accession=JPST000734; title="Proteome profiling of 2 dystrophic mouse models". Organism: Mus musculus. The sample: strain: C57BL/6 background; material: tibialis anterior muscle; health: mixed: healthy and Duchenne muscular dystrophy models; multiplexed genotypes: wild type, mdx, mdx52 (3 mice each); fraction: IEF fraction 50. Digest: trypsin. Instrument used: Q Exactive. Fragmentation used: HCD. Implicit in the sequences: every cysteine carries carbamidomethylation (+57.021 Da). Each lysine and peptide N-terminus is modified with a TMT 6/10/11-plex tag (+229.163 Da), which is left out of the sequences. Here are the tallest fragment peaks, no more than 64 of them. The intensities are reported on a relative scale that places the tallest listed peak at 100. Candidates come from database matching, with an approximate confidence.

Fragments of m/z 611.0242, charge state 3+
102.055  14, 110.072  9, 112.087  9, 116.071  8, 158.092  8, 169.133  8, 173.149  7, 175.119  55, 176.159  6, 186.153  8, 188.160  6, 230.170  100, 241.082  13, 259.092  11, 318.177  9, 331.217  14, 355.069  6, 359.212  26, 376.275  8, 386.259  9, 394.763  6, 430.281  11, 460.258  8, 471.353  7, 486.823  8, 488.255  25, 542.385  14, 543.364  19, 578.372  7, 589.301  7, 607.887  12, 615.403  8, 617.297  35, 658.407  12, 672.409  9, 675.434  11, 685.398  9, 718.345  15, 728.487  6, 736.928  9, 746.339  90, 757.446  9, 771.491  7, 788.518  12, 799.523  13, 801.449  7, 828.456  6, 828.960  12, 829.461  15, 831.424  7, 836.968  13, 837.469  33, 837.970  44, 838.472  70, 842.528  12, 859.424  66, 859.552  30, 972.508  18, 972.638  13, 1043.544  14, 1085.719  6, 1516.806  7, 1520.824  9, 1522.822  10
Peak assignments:
  175.119 y1
  318.177 y2
  675.434 y3
  788.518 y4
  394.763 y4 2+
  859.552 y5
  430.281 y5 2+
  972.638 y6
  486.823 y6 2+
  1085.719 y7
  543.364 y7 2+
  607.887 y8 2+
  672.409 y9 2+
  736.928 y10 2+
  359.212 b1
  488.255 b2
  617.297 b3
  746.339 b4
  859.424 b5
  972.508 b6
  1043.544 b7
  757.446 b9 2+
  158.092 y1-NH3
  658.407 y3-NH3
  771.491 y4-NH3
  842.528 y5-NH3
  331.217 a1
  460.258 a2
  589.301 a3
  718.345 a4
  831.424 a5
  241.082 internal-EE-H2O
  259.092 internal-EE
  542.385 internal-ALK
  102.055 imm. E
  112.087 imm. R-NH3
  230.170 cleaved tag
Interpretation: EEEELIALKE[Methyl]R
P(correct): 90%
Alternatives: nothing close
Formula: C75[13C]8H141N17[15N]2O26
Calculated monoisotopic mass: 1830.0504 Da
Error: +0.2 ppm
Intensity explained: 68%
Protein match: Troponin T, fast skeletal muscle (Tnnt3, Q9QZ47)
Species: Mus musculus
Precursor neutral mass: 1830.051 Da